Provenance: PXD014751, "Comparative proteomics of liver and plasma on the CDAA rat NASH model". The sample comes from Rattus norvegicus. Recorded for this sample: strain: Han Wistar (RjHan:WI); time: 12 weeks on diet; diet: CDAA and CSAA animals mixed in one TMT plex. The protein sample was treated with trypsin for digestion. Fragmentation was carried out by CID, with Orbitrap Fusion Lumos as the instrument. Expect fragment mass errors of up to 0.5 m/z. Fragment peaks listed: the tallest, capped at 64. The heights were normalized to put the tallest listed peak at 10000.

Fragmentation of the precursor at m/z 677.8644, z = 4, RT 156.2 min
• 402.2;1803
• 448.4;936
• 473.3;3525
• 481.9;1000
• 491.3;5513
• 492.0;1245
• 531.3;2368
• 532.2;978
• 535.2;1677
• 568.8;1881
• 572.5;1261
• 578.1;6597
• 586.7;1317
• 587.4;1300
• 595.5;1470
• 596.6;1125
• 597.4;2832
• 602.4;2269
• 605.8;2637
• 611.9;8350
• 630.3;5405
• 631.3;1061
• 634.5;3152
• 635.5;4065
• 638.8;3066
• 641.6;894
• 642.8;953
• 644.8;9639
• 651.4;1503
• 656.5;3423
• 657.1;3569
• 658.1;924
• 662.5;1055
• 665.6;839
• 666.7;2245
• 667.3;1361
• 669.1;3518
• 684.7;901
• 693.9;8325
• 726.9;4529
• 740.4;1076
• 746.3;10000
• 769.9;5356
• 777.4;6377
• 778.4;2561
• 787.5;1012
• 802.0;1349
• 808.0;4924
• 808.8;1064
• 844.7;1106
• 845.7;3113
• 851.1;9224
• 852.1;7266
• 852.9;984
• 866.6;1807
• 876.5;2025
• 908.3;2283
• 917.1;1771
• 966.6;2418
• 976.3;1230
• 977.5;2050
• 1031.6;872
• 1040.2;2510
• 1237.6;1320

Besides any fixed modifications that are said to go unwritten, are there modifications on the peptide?
Yes, specifically a TMT 6/10/11-plex tag on the N-terminus and a TMT 6/10/11-plex tag on K8.

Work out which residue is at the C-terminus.
Arginine, symbol R.

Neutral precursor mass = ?
Using (m/z − 1.00728) × 4, the mass is 2707.428 Da.

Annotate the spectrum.
y3 402.2
y4 531.3
y5 630.3
y6 777.4
y7 876.5
y8 977.5
y10 1237.6
y15^2+ 976.3
y17^3+ 746.3
b3 473.3
b10^3+ 491.3
b11^2+ 802.0
b11^3+ 535.2
b12^2+ 866.6
b12^3+ 578.1
b13^2+ 917.1
b13^3+ 611.9
b14^2+ 966.6
b14^3+ 644.8
b15^2+ 1040.2
b16^3+ 726.9
b17^3+ 769.9
b19^3+ 845.7
b15^3+ or y16^3+ 693.9
b18^3+ or y19^3+ 808.0
y4 13C 532.2
y5 13C 631.3
y6 13C 778.4

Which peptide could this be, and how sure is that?
1) [TMT6plex]-GADREAVK[TMT6plex]GEMETVFVENLR [98%]

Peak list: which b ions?
b3, b10, b11, b12, b13, b14, b15, b16, b17 and b19.

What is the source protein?
Putative hydroxypyruvate isomerase (Hyi, F1LZJ4), residues 115 to 134 (not unique: other genes encoding it, 1).

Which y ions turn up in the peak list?
y3, y4, y5, y6, y7, y8, y10, y15 and y17.

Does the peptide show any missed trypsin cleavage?
Missed after R4 and K8; count 2.